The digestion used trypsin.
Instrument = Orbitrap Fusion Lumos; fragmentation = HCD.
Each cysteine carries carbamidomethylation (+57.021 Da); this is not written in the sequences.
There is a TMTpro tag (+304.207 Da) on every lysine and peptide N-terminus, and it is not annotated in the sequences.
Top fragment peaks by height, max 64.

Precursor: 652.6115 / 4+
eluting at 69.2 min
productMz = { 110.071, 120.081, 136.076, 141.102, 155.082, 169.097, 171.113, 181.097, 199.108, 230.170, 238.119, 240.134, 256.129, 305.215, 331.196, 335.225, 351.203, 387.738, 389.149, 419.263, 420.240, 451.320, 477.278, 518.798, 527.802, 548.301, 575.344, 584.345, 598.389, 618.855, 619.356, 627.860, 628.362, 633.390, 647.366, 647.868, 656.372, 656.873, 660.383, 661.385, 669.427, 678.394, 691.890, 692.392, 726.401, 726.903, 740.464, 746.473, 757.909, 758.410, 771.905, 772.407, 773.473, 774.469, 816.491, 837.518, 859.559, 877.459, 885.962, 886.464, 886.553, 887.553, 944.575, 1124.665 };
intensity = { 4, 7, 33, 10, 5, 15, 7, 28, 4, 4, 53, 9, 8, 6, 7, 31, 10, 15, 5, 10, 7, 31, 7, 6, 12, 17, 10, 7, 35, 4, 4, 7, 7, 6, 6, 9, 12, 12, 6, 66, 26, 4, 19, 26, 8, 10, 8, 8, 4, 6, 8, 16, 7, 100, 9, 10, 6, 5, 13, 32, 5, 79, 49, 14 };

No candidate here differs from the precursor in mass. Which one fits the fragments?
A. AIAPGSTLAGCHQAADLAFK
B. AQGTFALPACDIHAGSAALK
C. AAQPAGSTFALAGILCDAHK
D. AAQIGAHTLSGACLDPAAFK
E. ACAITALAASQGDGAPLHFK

Choice D (AAQIGAHTLSGACLDPAAFK). The matched b and y ions number 4 for A, 1 for B, 2 for C, 16 for D and 2 for E.

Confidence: 0.99
Annotation: 598.389 y(2), 451.320 y(1), 692.392 b(12)²⁺+i, 669.427 y(3), 691.890 b(12)²⁺, 885.962 b(15)²⁺, 656.873 b(11)²⁺+i, 656.372 b(11)²⁺, 527.802 b(8)²⁺, 837.518 y(5), 575.344 b(3), 419.263 y(5)²⁺, 647.868 b(11)-H2O²⁺+i, 816.491 b(6), 240.134 internal PAA, 771.905 b(13)²⁺, 740.464 y(4), 584.345 b(9)²⁺, 477.278 b(7)²⁺, 120.081 Imm-F, 628.362 b(10)²⁺+i, 627.860 b(10)²⁺, 647.366 b(11)-H2O²⁺, 305.215 whole tag, 518.798 b(8)-H2O²⁺, 389.149 internal CLD, 619.356 b(10)-H2O²⁺+i, 618.855 b(10)-H2O²⁺, 110.071 Imm-H